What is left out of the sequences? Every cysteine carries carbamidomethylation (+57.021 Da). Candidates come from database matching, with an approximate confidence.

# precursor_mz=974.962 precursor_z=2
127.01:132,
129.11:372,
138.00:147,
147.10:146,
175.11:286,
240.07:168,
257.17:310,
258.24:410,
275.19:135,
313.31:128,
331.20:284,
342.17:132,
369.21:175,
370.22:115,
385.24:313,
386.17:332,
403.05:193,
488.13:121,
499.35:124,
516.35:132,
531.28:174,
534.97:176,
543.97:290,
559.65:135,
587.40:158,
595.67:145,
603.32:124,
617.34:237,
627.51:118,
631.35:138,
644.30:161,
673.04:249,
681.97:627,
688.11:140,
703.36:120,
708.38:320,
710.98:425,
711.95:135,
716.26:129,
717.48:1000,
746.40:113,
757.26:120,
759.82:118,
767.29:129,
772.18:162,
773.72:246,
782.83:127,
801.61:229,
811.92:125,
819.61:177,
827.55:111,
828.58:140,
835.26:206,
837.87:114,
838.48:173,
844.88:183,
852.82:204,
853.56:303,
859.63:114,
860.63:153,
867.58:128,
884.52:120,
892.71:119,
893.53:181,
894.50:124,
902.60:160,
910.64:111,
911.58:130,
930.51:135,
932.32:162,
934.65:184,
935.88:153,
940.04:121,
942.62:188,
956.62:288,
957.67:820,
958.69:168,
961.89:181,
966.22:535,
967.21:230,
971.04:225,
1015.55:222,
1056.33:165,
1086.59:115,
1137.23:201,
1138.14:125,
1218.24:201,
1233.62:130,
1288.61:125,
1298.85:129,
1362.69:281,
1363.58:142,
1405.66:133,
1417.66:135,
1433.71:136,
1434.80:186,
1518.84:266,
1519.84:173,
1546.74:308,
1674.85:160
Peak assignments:
129.11: y1-H2O
147.10: y1
257.17: y2-H2O
258.24: y2-NH3
275.19: y2
331.20: a4
385.24: y3-H2O
386.17: y3-NH3
403.05: y3
488.13: b5-H2O
516.35: y4
587.40: y5
644.30: b6-H2O or y11 2+
681.97: b12 2+
716.26: y6
717.48: b13 2+
910.64: y16 2+
934.65: y8
966.22: prec-H2O 2+
1015.55: b9
1086.59: b10
1233.62: b11
1362.69: b12
1363.58: b12 13C
1433.71: b13
1546.74: b14
1674.85: b15
Call: EDGGFRHSEAFEALQQK (0.99)
Calculated mass: 1947.9075 Da; Share of listed intensity explained: 35%; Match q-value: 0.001; Precursor neutral mass: 1947.909 Da

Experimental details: The protease used was trypsin. Instrument for these spectra: Orbitrap Eclipse. Expect fragment mass errors of up to 0.5 m/z.